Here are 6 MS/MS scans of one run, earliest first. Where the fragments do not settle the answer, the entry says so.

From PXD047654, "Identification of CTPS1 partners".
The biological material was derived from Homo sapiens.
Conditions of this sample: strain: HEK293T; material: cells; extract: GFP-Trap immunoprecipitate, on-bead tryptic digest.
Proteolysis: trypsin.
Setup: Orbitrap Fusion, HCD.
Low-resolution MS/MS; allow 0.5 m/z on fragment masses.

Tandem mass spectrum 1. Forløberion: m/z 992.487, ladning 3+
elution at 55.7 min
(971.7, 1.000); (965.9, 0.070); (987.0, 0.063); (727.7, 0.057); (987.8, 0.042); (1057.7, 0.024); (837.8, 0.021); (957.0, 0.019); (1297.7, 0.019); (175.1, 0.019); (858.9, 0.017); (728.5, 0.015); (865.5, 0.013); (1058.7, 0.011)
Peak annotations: 175.1: y1, 727.7: y12++, 971.7: y16++, 1297.7: y11
Possible identities:
- NTGEIRTM[Oxidation]NNFLDREQYGQYALAVR: 60%
- something unlisted: 40%

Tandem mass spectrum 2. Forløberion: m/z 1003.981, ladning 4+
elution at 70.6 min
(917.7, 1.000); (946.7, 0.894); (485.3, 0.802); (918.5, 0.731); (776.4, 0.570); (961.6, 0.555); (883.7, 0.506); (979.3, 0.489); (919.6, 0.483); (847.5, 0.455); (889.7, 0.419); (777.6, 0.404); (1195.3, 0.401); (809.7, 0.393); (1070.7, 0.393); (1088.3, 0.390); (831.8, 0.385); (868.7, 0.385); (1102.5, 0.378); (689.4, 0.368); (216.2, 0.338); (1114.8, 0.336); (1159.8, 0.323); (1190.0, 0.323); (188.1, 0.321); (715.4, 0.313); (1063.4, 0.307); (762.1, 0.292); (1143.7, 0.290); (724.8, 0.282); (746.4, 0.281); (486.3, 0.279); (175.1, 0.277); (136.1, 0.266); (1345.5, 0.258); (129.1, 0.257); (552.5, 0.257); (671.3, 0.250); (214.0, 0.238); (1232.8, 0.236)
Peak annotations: -
Possible identities: no reliable match

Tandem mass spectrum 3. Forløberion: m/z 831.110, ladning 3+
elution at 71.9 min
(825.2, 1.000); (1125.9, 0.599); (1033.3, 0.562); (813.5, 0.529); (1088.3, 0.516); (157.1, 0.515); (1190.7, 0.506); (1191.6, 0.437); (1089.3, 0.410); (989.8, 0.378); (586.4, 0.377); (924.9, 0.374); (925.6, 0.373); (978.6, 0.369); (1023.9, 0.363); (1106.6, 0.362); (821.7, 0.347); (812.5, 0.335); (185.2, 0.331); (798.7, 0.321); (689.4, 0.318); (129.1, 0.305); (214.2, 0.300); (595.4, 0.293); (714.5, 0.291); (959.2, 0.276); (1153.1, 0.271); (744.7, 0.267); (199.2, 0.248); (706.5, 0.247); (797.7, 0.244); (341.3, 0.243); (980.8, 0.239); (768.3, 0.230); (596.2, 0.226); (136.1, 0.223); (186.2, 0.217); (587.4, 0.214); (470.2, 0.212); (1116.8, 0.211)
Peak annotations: 157.1: y1-H2O, 214.2: a2, 689.4: y20+++, 825.2: parent-H2O+++, 924.9: y18++, 978.6: y9, 980.8: y19-H2O++, 989.8: y19++, 1023.9: b20++, 1033.3: y20++, 1106.6: y10, 1116.8: y22-H2O++, 1125.9: y22++
Possible identities:
- QLGQSEGSVSLSLVKEQAFGGLTR: 90%
Elemental formula: C107H179N31O37 | Cleavages seen: 7 of 23 | Species: Homo sapiens

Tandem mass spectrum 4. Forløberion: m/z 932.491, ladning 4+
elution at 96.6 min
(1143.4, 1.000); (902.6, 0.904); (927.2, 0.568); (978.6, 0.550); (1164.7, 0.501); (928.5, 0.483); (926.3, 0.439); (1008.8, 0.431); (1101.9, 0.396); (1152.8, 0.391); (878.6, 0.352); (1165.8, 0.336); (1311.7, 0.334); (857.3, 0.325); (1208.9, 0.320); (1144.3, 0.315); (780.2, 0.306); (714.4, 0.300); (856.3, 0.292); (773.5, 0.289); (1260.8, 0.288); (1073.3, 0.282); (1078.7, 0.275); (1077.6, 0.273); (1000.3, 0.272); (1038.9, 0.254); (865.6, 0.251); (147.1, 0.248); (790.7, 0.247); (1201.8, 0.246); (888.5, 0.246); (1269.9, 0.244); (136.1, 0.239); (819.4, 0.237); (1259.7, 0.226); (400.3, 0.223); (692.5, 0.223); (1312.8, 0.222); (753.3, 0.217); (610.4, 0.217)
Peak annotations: 136.1: Imm-Y, 147.1: y1, 610.4: b5, 714.4: b12++, 773.5: b6, 902.6: b7, 978.6: y8, 1008.8: b17++, 1073.3: b18++, 1077.6: y9, 1101.9: b19++ or y19++, 1143.4: b20-H2O++, 1164.7: y10, 1165.8: y10 13C, 1208.9: b21++, 1311.7: y11, 1312.8: y11 13C
Possible identities:
- RQVLLYEPQVNSPKDFTEGTLFSVNQEFSLIK: 90%
Elemental formula: C170H264N42O52 | Cleavages seen: 11 of 31 | Species: Homo sapiens

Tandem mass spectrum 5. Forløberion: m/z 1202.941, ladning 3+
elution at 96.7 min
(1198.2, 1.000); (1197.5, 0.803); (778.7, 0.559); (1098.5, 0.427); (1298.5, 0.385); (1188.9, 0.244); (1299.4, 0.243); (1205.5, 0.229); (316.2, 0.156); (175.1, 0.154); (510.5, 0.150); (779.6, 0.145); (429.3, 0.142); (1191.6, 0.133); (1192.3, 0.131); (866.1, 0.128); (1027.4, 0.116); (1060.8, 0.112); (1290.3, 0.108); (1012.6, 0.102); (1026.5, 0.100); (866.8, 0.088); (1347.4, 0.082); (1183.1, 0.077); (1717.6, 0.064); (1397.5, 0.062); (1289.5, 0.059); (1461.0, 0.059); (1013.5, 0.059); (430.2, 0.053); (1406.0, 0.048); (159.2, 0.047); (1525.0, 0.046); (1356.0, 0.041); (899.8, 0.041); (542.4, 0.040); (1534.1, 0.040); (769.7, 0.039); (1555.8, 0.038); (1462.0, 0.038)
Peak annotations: 175.1: y1, 316.2: b2, 429.3: b3, 430.2: b3 13C, 510.5: y8++, 542.4: b4, 778.7: y12++, 866.1: y21+++, 899.8: y14++, 1012.6: b8, 1013.5: b8 13C, 1026.5: b17++, 1289.5: y21-H2O++, 1298.5: y21++, 1356.0: y22++, 1555.8: y12
Possible identities:
- WELLQQVDTSTRTHNLEPYFESFINNLRR: 90%
Elemental formula: C161H244N46O49 | Cleavages seen: 9 of 28 | Species: Homo sapiens

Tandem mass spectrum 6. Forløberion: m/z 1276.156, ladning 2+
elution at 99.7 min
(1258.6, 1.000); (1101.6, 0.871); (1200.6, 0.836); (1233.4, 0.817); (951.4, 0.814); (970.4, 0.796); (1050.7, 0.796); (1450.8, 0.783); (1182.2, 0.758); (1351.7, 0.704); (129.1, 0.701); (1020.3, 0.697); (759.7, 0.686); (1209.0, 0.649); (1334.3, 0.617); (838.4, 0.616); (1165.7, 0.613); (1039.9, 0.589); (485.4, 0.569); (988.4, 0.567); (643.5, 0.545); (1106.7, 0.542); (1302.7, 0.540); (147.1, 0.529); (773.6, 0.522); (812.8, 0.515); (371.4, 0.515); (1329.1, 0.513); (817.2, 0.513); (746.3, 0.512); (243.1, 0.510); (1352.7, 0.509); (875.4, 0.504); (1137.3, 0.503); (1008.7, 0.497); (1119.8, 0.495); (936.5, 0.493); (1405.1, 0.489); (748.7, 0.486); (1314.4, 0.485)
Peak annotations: 838.4: y7, 875.4: b9, 951.4: y8, 988.4: b10, 1101.6: b11, 1165.7: y10, 1200.6: b12, 1351.7: y11, 1352.7: y11 13C, 1450.8: y12
Possible identities:
- LASGSKDTDIIVWDVINESGLYR: 90%
Elemental formula: C113H179N29O38 | Cleavages seen: 7 of 22 | Species: Homo sapiens